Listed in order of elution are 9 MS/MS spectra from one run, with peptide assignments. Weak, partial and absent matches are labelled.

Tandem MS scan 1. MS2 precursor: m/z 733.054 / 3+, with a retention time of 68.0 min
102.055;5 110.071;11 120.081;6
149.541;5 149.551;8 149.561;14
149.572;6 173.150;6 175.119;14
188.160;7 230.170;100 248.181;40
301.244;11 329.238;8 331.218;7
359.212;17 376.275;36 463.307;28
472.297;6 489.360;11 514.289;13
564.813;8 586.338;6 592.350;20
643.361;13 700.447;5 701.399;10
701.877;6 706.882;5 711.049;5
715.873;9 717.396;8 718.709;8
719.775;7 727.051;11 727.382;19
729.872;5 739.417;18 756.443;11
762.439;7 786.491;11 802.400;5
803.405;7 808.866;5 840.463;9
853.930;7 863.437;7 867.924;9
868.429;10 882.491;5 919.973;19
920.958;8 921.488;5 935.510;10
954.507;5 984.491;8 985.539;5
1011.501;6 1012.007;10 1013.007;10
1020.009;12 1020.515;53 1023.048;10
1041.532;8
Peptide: [TMT6plex]-EINGIRDESNTFESK[TMT6plex] (very strong, 99%)
Fragment annotation:
y1	376.28
y2	463.31
y3	592.35
y4	739.42
y5	840.46
y6	954.51
y7	1041.53
y13++	863.44
y14++	919.97
b1	359.21
b2	472.30
b3	586.34
b4	643.36
b5	756.44
b7++	514.29
b11++	729.87
b12++	803.41
b13++	867.92
a1	331.22
precursor-H2O+++	727.05
precursor-NH3+++	727.38
Imm-E	102.06
Imm-F	120.08
tag ion	230.17
b13++ isotope	868.43

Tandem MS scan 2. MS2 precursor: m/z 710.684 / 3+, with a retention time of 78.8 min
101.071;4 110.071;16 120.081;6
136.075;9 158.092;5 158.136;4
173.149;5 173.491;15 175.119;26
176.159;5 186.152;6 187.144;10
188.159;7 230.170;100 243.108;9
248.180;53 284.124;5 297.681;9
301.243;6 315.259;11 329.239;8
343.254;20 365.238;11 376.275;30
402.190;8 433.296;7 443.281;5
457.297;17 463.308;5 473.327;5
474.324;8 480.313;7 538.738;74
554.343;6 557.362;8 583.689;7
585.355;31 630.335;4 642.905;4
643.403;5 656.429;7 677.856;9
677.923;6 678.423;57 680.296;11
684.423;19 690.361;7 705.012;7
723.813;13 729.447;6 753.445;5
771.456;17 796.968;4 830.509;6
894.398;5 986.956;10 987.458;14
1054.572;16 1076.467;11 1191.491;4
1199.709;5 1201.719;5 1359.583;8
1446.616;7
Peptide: [TMT6plex]-QVGAVSYVEC[Carbamidomethyl]SSRSSER (strong, 90%)
Fragment annotation:
y1	175.12
y11	1359.58
y11++	680.30
y12	1446.62
y12++	723.81
b2	457.30
b4	585.36
b5	684.42
b6	771.46
y1-NH3	158.09
b6-H2O	753.45
a4	557.36
a5	656.43
precursor-NH3+++	705.01
Imm-Q	101.07
Imm-Y	136.08
tag ion	230.17

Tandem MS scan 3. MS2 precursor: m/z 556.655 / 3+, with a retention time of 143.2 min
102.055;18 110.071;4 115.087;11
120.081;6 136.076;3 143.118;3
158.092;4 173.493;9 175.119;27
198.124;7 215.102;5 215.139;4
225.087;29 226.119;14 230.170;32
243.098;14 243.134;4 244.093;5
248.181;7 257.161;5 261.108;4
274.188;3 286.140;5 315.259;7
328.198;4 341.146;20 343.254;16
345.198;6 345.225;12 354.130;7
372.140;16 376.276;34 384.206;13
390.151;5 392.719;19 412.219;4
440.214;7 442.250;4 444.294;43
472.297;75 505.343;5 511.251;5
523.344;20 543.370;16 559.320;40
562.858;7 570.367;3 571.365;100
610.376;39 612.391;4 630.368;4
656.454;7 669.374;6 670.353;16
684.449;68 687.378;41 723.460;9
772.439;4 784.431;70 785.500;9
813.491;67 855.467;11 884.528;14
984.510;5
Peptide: [TMT6plex]-LEVLEAPQDVAVR (very strong, 99%)
Fragment annotation:
y1	175.12
y2	274.19
y3	345.23
y4	444.29
y5	559.32
y6	687.38
y7	784.43
y7++	392.72
y8	855.47
y9	984.51
b1	343.25
b2	472.30
b3	571.37
b4	684.45
b5	813.49
b6	884.53
y1-NH3	158.09
y2-NH3	257.16
y3-NH3	328.20
y6-H2O	669.37
y6-NH3	670.35
y7-NH3++	384.21
a1	315.26
a3	543.37
a4	656.45
a5	785.50
internal PQ-CO	198.12
internal DV	215.10
internal LE-CO	215.14
internal PQ	226.12
internal LE	243.13
internal QD	244.09
internal DVA	286.14
internal PQD	341.15
internal PQDV	440.21
internal PQDVA	511.25
Imm-E	102.06
tag ion	230.17

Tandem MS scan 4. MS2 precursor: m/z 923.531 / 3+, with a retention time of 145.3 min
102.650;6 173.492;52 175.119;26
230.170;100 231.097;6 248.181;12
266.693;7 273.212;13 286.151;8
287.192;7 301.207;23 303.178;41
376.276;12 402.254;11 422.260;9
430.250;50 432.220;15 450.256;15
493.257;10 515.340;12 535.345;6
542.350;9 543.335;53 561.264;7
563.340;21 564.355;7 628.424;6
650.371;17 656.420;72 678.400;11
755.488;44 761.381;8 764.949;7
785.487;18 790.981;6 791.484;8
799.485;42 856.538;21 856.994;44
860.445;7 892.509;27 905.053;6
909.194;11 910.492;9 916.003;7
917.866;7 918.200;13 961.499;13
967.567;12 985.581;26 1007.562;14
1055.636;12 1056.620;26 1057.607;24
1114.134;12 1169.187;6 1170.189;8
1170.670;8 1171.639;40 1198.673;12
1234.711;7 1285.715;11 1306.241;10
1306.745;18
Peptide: [TMT6plex]-AELLVTEAPSK[TMT6plex]PITVTVEEQR (very strong, 99%)
Fragment annotation:
y1	175.12
y2	303.18
y3	432.22
y4	561.26
y6	761.38
y7	860.45
y8	961.50
y10	1171.64
y11++	764.95
y13++	856.99
y14++	892.51
y16++	1007.56
y19++	1170.19
y20++	1234.71
b1	301.21
b2	430.25
b3	543.34
b4	656.42
b5	755.49
b6	856.54
b7	985.58
b8	1056.62
b11++	799.49
b18++	1169.19
y2-NH3	286.15
b7-H2O	967.57
b11-NH3++	790.98
a1	273.21
a2	402.25
a3	515.34
a4	628.42
precursor-NH3+++	917.87
internal TE	231.10
internal PSK[TMT6plex]	542.35
tag ion	230.17
precursor-NH3+++ isotope	918.20
Likely interfering peptide: [TMT6plex]-GYISPYFINTSK[TMT6plex] [z=2] - y1 376.28, b2 450.26, b3 563.34, y3 564.36, b4 650.37, y4 678.40, y5 791.48, b6 910.49, y8 1198.67

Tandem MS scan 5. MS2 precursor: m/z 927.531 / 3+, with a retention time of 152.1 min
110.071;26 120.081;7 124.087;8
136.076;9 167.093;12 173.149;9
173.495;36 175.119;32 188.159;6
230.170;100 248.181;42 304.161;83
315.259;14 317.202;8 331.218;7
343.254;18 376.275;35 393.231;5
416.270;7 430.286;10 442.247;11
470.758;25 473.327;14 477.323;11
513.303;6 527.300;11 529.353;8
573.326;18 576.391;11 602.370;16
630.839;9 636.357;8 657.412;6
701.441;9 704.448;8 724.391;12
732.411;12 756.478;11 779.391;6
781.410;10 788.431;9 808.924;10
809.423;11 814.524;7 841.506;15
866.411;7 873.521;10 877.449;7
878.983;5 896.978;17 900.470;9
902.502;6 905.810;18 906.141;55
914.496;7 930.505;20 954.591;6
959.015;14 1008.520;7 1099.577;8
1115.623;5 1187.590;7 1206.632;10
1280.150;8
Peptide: [TMT6plex]-ISVAGVTSGNVGYLAHAIHQVTK[TMT6plex] (very strong, 99%)
Fragment annotation:
y1	376.28
y2	477.32
y3	576.39
y4	704.45
y5	841.51
y6	954.59
b1	343.25
b2	430.29
b3	529.35
b5	657.41
b6	756.48
b10	1115.62
a1	315.26
Imm-H	110.07
Imm-Y	136.08
tag ion	230.17

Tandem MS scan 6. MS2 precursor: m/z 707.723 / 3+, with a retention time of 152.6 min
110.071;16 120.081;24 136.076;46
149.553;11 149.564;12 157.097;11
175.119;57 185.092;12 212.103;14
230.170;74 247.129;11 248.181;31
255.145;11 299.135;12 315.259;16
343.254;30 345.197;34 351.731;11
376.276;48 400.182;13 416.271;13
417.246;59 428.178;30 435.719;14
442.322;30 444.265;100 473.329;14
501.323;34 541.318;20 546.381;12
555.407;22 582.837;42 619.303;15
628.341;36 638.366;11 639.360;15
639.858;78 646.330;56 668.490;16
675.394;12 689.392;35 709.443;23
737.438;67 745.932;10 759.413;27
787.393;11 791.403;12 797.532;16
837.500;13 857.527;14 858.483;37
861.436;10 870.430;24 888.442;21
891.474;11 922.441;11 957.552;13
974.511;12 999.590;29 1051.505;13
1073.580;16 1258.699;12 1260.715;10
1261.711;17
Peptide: [TMT6plex]-DVPPVPSGGEVVLPNYPR (very strong, 99%)
Fragment annotation:
y1	175.12
y5	646.33
y6	759.41
y7	858.48
y8	957.55
b1	345.20
b2	444.27
b3	541.32
b4	638.37
b5	737.44
y2-NH3	255.15
a2	416.27
a5	709.44
internal PSGG	299.14
internal PSGGE	428.18
Imm-Y	136.08
tag ion	230.17

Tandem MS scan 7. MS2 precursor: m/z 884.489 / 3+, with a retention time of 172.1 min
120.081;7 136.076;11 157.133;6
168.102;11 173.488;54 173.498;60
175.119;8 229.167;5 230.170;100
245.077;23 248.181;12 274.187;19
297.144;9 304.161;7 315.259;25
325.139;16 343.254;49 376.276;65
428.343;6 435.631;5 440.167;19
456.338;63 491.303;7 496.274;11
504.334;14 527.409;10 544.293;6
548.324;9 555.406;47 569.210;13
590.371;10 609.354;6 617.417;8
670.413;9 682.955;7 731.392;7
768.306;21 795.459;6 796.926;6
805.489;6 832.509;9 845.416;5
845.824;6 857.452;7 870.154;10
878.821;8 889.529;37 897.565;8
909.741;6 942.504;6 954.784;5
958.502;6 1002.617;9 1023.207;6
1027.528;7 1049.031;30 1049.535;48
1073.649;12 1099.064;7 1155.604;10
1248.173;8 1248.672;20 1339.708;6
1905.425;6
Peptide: [TMT6plex]-ILVPSTGYPRPTATWSFGDK[TMT6plex] (strong, 90%)
Fragment annotation:
y1	376.28
y2	491.30
y3	548.32
y17++	1049.03
b1	343.25
b2	456.34
b3	555.41
b7	897.57
a1	315.26
a2	428.34
a3	527.41
precursor-NH3+++	878.82
Imm-F	120.08
Imm-Y	136.08
tag ion	230.17
y17++ isotope	1049.54

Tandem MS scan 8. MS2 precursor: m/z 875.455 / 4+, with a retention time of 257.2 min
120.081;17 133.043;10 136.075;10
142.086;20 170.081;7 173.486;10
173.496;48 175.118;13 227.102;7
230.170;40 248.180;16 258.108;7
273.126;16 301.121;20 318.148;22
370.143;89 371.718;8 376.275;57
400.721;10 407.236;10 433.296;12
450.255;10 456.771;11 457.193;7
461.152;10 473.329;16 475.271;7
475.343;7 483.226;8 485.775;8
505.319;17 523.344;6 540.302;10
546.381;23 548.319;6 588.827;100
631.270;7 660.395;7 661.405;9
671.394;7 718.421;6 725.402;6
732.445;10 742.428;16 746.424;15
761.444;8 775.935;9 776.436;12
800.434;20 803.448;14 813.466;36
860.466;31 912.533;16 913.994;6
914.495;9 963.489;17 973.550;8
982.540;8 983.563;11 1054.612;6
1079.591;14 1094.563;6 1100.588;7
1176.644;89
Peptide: [TMT6plex]-LAAEGAAVAAC[Carbamidomethyl]DLDGAAAQETVQLLGGPGSEK[TMT6plex] (strong, 90%)
Fragment annotation:
y1	376.28
y2	505.32
y5	746.42
y6	803.45
y7	860.47
y8	973.55
b5	671.39
b6	742.43
b7	813.47
b8	912.53
b9	983.56
b10	1054.61
internal AEG	258.11
Imm-C(cam)	133.04
tag ion	230.17

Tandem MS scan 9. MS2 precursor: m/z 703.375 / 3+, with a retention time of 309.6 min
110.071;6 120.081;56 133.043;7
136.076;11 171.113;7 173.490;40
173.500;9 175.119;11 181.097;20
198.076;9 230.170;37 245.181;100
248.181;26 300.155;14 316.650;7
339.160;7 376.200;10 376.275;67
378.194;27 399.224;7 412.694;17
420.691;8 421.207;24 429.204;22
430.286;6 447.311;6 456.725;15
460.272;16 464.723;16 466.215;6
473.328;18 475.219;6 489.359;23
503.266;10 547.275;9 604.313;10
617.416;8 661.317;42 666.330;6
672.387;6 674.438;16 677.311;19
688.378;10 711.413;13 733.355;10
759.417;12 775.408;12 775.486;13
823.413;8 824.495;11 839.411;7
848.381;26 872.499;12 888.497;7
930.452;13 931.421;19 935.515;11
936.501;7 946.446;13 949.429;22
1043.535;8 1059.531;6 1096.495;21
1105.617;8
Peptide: [TMT6plex]-DM[Oxidation]ANPTALLLSAVMM[Oxidation]LR (very weak, 30%); or [TMT6plex]-DM[Oxidation]ANPTALLLSAVM[Oxidation]MLR (very weak, 30%); or [TMT6plex]-DMANPTALLLSAVM[Oxidation]M[Oxidation]LR (very weak, 25%)
Fragment annotation for the leading candidate:
y1	175.12
y7	823.41
y8	936.50
b4	677.31
b7	946.45
b8	1059.53
y6-CH4SO	672.39
y7-CH4SO	759.42
y8-CH4SO	872.50
tag ion	230.17

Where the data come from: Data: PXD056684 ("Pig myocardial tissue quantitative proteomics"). In terms of species, the sample is from Sus scrofa domesticus. The study asks how low cumulative doses of doxorubicin affect the myocardium of pigs with pre-existing left ventricular pressure overload from aortic banding. Sixteen pigs were split into control, doxorubicin, banding and banding plus doxorubicin groups, and the heart tissue was analysed by TMT10plex quantitative proteomics, with groups mixed within each multiplex run. Myocardial proteins were digested with trypsin on 30K filters and labelled with TMT10plex. Peptides were separated on a 50 cm C18 nano-column with a 300 min gradient and analysed on an Orbitrap Fusion by DDA with HCD fragmentation. Sample conditions: strain: Large White; material: myocardial tissue. For digestion, trypsin was used. Fragmentation was carried out by HCD, with Orbitrap Fusion as the instrument.